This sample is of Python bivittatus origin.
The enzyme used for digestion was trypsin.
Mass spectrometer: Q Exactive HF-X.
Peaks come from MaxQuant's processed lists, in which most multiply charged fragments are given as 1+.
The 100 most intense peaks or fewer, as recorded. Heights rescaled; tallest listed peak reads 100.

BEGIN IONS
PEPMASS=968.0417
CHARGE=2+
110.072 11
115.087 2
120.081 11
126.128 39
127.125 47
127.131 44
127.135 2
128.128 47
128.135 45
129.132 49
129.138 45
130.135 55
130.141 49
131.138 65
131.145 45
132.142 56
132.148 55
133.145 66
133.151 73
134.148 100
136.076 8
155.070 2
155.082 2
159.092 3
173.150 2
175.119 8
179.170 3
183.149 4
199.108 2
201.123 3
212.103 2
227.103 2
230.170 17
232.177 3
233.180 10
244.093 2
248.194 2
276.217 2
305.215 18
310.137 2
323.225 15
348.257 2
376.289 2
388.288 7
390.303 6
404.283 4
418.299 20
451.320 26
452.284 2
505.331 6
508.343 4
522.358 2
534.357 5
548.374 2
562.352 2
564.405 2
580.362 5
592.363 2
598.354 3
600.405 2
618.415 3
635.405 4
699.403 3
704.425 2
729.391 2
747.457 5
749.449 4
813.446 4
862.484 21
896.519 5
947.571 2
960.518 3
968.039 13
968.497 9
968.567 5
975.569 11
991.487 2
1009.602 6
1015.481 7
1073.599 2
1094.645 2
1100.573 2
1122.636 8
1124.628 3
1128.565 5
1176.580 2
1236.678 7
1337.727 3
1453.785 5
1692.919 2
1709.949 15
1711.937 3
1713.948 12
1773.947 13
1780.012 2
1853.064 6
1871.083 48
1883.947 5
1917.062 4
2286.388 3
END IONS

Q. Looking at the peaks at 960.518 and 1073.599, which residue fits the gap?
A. The residue matching the gap of 113.081 is leucine or isoleucine (L/I), residue mass 113.084.

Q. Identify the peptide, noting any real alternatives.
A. [+304.2071]-LSLEDIFNTM[+15.9949]K[+304.2071] (almost certain, 99%)

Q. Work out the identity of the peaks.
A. 451.320 y1, 598.354 y2, 699.403 y3, 813.446 y4, 960.518 y5, 1073.599 y6, 418.299 b1, 505.331 b2, 618.415 b3, 747.457 b4, 862.484 b5, 975.569 b6, 1122.636 b7, 1236.678 b8, 1337.727 b9, 534.357 y2-CH4SO, 635.405 y3-CH4SO, 749.449 y4-CH4SO, 896.519 y5-CH4SO, 1009.602 y6-CH4SO, 1124.628 y7-CH4SO, 1453.785 y10-CH4SO, 600.405 b3-H2O, 390.303 a1, 947.571 a6, 1094.645 a7, 968.039 parent²⁺, 120.081 immonium F, 305.215 whole tag, 126.128 reporter ion, 127.125 reporter ion, 127.131 reporter ion, 127.135 reporter ion, 128.128 reporter ion, 128.135 reporter ion, 129.132 reporter ion, 129.138 reporter ion, 130.135 reporter ion, 130.141 reporter ion, 131.138 reporter ion, 131.145 reporter ion, 132.142 reporter ion, 132.148 reporter ion, 133.145 reporter ion, 133.151 reporter ion, 134.148 reporter ion

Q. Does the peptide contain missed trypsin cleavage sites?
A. No missed sites.